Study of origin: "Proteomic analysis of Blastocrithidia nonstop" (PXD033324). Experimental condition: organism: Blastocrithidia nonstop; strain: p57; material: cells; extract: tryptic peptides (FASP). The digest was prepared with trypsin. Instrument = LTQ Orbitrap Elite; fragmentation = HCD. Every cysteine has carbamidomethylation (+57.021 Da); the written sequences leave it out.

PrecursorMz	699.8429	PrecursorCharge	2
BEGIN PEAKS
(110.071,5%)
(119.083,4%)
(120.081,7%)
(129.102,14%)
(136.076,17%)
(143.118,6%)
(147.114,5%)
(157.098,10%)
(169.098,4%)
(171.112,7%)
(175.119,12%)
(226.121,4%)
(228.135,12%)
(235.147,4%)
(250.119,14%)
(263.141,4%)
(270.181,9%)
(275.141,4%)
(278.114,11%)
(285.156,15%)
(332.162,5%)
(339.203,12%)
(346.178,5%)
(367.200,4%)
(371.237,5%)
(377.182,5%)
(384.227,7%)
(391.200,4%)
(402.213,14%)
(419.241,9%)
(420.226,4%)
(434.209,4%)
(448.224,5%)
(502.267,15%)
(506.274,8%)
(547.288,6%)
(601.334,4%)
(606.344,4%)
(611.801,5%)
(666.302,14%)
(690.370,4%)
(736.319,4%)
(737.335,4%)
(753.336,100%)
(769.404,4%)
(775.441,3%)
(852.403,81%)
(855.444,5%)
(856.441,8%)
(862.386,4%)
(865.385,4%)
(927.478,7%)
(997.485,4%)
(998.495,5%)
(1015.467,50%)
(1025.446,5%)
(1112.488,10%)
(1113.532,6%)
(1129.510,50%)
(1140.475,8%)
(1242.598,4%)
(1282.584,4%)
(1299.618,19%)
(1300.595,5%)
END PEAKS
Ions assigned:
175.119 y1 +R
419.241 y3 +PF
506.274 y4 +S
666.302 y5 +C
753.336 y6 +S
852.403 y7 +V
1015.467 y8 +Y
1129.510 y9 +N
1242.598 y10 +L
1299.618 y11 +G
157.098 b2 +VG
270.181 b3 +L
384.227 b4 +N
547.288 b5 +Y
402.213 y3-NH3
1112.488 y9-NH3
1282.584 y11-NH3
367.200 b4-NH3
129.102 a2
143.118 GL-CO internal
171.112 GL internal
228.135 LN internal
235.147 YV-CO internal
250.119 NY-CO internal
263.141 YV internal
278.114 NY internal
285.156 GLN internal
332.162 SPF internal
377.182 NYV internal
391.200 LNY internal
120.081 Imm-F
136.076 Imm-Y
Putative peptide: VGLNYVSCSPFR (99%)
Modified residues: only the fixed ones; Chemical formula: C62H95N17O18S; Monoisotopic mass: 1397.6762 Da; Intensity explained: 76%; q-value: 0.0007; Residues the ladder does not order: P10-F11